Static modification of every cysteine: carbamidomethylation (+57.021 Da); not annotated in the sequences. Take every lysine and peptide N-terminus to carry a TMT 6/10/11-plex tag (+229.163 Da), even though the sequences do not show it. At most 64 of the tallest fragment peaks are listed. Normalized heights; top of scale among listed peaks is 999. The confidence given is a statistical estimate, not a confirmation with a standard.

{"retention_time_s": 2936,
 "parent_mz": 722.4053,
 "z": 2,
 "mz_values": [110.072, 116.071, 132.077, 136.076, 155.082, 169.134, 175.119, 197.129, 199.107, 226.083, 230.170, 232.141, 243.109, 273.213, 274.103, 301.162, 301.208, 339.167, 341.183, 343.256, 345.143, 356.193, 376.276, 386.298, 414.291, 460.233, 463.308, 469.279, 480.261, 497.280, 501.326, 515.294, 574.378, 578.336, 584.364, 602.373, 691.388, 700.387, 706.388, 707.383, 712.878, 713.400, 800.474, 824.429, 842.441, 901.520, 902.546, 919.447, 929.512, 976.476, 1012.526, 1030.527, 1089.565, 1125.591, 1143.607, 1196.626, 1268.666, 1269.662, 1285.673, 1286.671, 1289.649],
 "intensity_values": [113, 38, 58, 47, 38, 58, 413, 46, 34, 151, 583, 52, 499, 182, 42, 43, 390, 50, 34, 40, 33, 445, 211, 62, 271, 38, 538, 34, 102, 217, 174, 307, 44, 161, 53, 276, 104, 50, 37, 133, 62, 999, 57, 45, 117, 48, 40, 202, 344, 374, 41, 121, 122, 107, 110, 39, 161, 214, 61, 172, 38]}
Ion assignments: [(175.119, "y1"), (199.107, "int. TP"), (230.170, "whole tag"), (273.213, "a1"), (301.208, "b1"), (341.183, "int. P(ox)VQ"), (386.298, "a2"), (414.291, "b2"), (501.326, "b3"), (515.294, "y4"), (574.378, "a4"), (584.364, "b4-H2O"), (602.373, "b4"), (713.400, "prec-H2O++"), (800.474, "b6"), (824.429, "y7-H2O"), (842.441, "y7"), (901.520, "a7"), (929.512, "b7"), (1030.527, "y9"), (1125.591, "y10-H2O"), (1143.607, "y10")]
Best match: ALSTPTEP(ox)VQR
Match probability: 70%
Alternative assignments: none close

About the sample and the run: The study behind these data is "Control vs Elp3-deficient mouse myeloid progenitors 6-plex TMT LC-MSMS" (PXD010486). The sample was obtained from Mus musculus. Experimental condition: material: bone marrow myeloid progenitor cells (Lineage- Sca1- Kit+); genotypes mixed: control (Elp3 floxed) and Elp3-deficient (Elp3 floxed vav-iCre), 3 each. Proteolysis: trypsin. The data come from Q Exactive.